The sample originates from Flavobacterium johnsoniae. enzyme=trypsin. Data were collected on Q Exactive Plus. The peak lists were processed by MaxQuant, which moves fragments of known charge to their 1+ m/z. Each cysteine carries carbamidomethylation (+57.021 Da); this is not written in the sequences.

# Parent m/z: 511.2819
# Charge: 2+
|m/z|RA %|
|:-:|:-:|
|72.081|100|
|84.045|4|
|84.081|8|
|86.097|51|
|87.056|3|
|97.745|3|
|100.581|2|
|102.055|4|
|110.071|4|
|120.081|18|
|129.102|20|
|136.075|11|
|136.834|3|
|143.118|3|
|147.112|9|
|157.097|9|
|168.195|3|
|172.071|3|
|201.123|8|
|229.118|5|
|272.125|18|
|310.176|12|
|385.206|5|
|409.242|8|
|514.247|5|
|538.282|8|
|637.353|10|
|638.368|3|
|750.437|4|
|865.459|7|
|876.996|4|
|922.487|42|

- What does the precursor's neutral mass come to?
  Subtract 1.00728 from the m/z and multiply the result by 2: 1020.549 Da.

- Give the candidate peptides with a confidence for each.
  VGDLVEVYK
Probability correct: 0.99

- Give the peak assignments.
  147.112 = y1 +K; 310.176 = y2 +Y; 409.242 = y3 +V; 538.282 = y4 +E; 637.353 = y5 +V; 750.437 = y6 +L; 865.459 = y7 +D; 922.487 = y8 +G; 157.097 = b2 +VG; 272.125 = b3 +D; 385.206 = b4 +L; 129.102 = a2; 201.123 = DL-CO internal; 229.118 = DL internal; 72.081 = imm. V; 84.045 = imm. E-H2O; 84.081 = imm. K-NH3; 86.097 = imm. L/I; 102.055 = imm. E; 136.075 = imm. Y

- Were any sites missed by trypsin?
  Zero.

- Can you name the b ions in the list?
  b2, b3 and b4.

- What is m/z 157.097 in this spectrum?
  The ion b2 gives the peak at m/z 157.097; it corresponds to the first 2 residues (VG), charge 1+.

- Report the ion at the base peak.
  m/z 72.081 represents imm. V, namely the immonium ion of valine.